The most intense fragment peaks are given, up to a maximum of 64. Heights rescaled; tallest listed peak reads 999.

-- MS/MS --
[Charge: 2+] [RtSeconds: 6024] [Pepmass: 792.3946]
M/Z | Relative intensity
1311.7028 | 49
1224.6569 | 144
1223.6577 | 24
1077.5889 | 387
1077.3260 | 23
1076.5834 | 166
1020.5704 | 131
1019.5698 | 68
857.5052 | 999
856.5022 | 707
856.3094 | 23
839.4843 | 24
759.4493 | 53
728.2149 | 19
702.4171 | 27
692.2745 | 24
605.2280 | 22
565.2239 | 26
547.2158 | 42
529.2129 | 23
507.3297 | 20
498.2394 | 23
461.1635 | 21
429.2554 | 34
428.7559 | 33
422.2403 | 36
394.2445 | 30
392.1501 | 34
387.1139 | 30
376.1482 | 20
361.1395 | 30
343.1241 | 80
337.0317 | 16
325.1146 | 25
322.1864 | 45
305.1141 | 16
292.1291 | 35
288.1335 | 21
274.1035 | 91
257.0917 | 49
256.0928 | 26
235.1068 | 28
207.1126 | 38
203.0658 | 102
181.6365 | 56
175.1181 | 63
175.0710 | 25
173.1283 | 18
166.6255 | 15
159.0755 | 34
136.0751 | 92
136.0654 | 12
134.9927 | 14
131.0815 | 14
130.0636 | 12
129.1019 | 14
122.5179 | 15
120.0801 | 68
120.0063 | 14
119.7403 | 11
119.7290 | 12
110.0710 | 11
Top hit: SDASFGYPGGPLLFR (confidence 99%)
Theoretical neutral mass: 1582.7780 Da | Precursor mass error: -2.1 ppm | Intensity explained: 46% | Bond coverage: 10 of 14 | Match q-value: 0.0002 | Order not fixed by the main ion series: S1-D2, G10-L13
What each peak is:
ion	m/z
y1	175.1181
y2	322.1864
y6	702.4171
y7	759.4493
y8	856.5022
y8^2+	428.7559
y9	1019.5698
y10	1076.5834
y11	1223.6577
b2	203.0658
b3	274.1035
b4	361.1395
b6	565.2239
y8-NH3	839.4843
b3-H2O	256.0928
b4-H2O	343.1241
b6-H2O	547.2158
a2	175.0710
internal AS-CO	131.0815
internal AS	159.0755
internal SF-CO	207.1126
internal SF	235.1068
internal SFG	292.1291
internal PGGPL	422.2403
F immonium	120.0801
Y immonium	136.0751
y8^2+ isotope	429.2554

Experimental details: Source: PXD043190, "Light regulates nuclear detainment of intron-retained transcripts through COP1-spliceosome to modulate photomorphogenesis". Origin (species): Arabidopsis thaliana. Conditions of this sample: genotype: DCS2 overexpression (YFP tag); treatment: immunoprecipitation bait DCS2 (YFP tag). The digestion used trypsin. Setup: Orbitrap Fusion, HCD.